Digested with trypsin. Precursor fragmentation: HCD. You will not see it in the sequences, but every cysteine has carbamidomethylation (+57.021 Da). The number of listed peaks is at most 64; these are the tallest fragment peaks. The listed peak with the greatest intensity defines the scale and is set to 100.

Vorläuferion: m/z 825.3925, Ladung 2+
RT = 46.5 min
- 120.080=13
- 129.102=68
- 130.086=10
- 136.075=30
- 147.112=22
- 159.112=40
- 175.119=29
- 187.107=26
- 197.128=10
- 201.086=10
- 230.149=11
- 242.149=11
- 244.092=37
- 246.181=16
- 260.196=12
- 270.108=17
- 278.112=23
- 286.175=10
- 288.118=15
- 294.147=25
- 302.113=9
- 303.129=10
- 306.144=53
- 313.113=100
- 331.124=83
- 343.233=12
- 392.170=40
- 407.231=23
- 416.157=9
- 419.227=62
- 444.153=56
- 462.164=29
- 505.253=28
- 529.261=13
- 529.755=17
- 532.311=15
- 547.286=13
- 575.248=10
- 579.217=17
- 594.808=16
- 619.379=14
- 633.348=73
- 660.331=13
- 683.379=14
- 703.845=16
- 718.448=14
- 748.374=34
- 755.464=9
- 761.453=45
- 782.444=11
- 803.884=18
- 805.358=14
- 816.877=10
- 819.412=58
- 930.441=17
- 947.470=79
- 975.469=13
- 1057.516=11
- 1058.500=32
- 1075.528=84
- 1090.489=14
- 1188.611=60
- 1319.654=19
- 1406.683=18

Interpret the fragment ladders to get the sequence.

The precursor's neutral mass is 1648.770 Da, given m/z 825.3925 and charge 2+.

y series from the C-terminal end, starting value H2O + H+ (19.018):
y1 175.119: +156.101 = R
y3 392.170: +217.051 = a gap that could be C(+57.02) + G
y4 505.253: +113.083 = L/I
y5 633.348: +128.095 = K
y6 748.374: +115.026 = D
y7 819.412: +71.038 = A
y8 947.470: +128.058 = Q
y9 1075.528: +128.058 = Q
y10 1188.611: +113.083 = L/I
y11 1319.654: +131.043 = M
y12 1406.683: +87.029 = S
From the last y ion to the whole peptide (MH+): 243.09 = a gap that could be D + Q, or E + N, or G + W

b series from the N-terminal end, starting value H+ (1.007):
b2 244.092: +243.085 = a gap that could be D + Q, or E + N, or G + W
b3 331.124: +87.032 = S
b4 462.164: +131.040 = M
b5 575.248: +113.084 = L/I

Sequence with mass gaps: [gap 243.085]SMLQQADKL[gap 217.051]R. L stands for leucine or isoleucine, which have the same mass.

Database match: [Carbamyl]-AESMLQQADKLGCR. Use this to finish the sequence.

The gap of 243.085 is [Carbamyl]-AE, calculated 243.086.
The gap of 217.051 is GC[Carbamidomethyl], calculated 217.052.
Total: 1648.766 Da calculated, 1648.770 Da from the precursor.

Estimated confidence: secure
Fragment matches: b3-H2O 313.113, y9 1075.528, b3 331.124, y8 947.470, y5 633.348, y10 1188.611, y7 819.412, b4-H2O 444.153, y3 392.170, b2 244.092, y6 748.374, y9-NH3 1058.500, y1 175.119, b4 462.164, y4 505.253, y11 1319.654, y12 1406.683, y9-NH3(2+) 529.755, y8-NH3 930.441, y10(2+) 594.808, y12(2+) 703.845, y11(2+) 660.331, y9-H2O(2+) 529.261, y9-H2O 1057.516, int LQ 242.149, a3 303.129, precursor-NH3(2+) 816.877, b5 575.248